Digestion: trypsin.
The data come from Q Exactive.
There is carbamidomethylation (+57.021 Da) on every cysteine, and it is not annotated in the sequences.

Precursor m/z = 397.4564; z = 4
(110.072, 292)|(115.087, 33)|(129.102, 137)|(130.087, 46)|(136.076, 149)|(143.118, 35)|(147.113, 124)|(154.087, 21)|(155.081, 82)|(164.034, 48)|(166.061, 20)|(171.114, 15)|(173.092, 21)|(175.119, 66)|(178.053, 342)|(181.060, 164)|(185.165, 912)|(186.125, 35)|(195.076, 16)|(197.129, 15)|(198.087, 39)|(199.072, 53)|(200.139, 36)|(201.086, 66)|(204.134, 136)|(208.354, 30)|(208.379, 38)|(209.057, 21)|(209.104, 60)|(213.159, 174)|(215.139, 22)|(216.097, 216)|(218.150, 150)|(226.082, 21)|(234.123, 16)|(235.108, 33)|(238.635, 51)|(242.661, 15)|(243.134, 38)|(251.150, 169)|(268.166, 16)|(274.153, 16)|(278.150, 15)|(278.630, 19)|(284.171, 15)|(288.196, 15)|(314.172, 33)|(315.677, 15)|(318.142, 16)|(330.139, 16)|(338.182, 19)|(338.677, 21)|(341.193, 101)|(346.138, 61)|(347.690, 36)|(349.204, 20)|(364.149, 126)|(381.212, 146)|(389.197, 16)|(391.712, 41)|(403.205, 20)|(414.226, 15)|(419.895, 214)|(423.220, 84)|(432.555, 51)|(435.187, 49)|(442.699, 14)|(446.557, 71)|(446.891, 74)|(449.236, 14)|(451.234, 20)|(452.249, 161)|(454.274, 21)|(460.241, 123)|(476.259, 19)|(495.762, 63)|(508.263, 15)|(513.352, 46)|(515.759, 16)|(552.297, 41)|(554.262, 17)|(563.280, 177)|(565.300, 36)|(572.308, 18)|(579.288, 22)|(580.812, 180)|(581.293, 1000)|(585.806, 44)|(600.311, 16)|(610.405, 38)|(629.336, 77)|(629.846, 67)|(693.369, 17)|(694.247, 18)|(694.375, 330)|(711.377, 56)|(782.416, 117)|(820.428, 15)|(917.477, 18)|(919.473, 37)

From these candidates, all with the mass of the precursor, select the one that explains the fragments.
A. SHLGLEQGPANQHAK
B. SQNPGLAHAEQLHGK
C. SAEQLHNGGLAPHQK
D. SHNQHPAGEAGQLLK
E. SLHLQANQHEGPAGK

B

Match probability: 99%
Ions assigned: 147.113 y1, 204.134 y2, 341.193 y3, 454.274 y4, 711.377 y6, 782.416 y7, 391.712 y7++, 919.473 y8, 460.241 y8++, 495.762 y9++, 552.297 y10++, 580.812 y11++, 629.336 y12++, 419.895 y12+++, 216.097 b2, 330.139 b3, 403.205 b8++, 129.102 y1-H2O, 130.087 y1-NH3, 186.125 y2-H2O, 693.369 y6-H2O, 451.234 y8-H2O++, 198.087 b2-H2O, 199.072 b2-NH3, 579.288 b6-H2O, 268.166 int PGL, 476.259 int PGLAH, 110.072 imm H
Probably co-isolated: VIEAYAK, charge 2, m/z 397.23; its peaks: 213.159 b2, 218.150 y2, 381.212 y3, 452.249 y4, 581.293 y5, 694.375 y6